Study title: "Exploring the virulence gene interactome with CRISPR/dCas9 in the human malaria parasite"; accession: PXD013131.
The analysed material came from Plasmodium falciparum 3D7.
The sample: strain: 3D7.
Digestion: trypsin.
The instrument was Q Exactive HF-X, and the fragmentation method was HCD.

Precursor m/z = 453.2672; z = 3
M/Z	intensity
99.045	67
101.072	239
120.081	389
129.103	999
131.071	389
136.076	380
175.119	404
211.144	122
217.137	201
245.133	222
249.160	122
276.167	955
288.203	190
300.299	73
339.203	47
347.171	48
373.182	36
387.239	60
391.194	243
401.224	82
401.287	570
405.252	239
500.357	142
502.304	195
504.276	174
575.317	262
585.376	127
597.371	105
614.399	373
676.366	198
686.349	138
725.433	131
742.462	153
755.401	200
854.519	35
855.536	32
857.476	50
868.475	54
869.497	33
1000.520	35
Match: VKIMLPTAIDTR (prob. 0.99)
PTMs: none | Calculated mass: 1356.7799 Da | Mass error: -0.1 ppm | Bond coverage: 7 of 11 | Protein: 40S ribosomal protein S3 (PF3D7_1465900, Q8IKH8) | Residues: 187-198 | Organism: Plasmodium falciparum | Precursor neutral mass: 1356.780 Da | Order not fixed by the main ion series: V1-L5
Peak annotations:
276.167,y2
175.119,y1
575.317,y5
391.194,y3
755.401,y7-H2O
676.366,y6
504.276,y4
585.376,b5
211.144,b2-NH3
373.182,y3-H2O
1000.520,y9-NH3
854.519,b8